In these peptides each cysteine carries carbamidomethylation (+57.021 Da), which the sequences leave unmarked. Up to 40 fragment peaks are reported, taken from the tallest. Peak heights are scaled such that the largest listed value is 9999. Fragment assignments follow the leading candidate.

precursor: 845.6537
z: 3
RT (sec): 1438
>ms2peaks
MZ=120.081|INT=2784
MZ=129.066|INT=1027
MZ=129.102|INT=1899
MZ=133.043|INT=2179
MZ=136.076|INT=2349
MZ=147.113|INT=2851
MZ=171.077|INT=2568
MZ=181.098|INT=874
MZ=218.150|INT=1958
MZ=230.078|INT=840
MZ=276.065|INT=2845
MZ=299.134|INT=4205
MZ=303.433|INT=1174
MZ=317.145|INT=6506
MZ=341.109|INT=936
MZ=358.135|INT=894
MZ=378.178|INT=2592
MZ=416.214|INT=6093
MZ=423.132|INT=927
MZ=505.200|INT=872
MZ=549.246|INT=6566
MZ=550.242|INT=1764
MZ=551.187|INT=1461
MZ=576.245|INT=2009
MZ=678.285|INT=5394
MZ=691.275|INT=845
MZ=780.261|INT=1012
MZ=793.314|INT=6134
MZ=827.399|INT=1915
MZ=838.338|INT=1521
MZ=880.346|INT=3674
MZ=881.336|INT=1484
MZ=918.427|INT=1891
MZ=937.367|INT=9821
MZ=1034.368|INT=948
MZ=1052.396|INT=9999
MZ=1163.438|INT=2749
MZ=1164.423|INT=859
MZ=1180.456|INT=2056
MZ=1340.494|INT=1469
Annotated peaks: 1052.396: y10 | 937.367: y9 | 549.246: y5 | 317.145: b3 | 793.314: y7 | 416.214: b4 | 678.285: y6 | 299.134: b3-H2O | 880.346: y8 | 147.113: y1 | 276.065: int CD | 120.081: imm(F) | 378.178: y3 | 171.077: b2-H2O | 133.043: imm(C(cam)) | 1180.456: y11 | 576.245: b5 | 218.150: y2 | 129.102: y1-H2O | 838.338: b7 | 1340.494: y12 | 423.132: int CDF | 358.135: int QND | 505.200: int DFQN | 691.275: b6 | 230.078: int ND
Peptide matches: {"STQVCDFQNDCQDGSDEGNCAK": 0.99}
Modified residues: only the fixed ones; Molecular formula: C96H147N31O44S3; Error: +0.5 ppm; Matched intensity: 81%; Bond coverage: 16 of 21

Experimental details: Enzyme: trypsin. Fragmentation: HCD.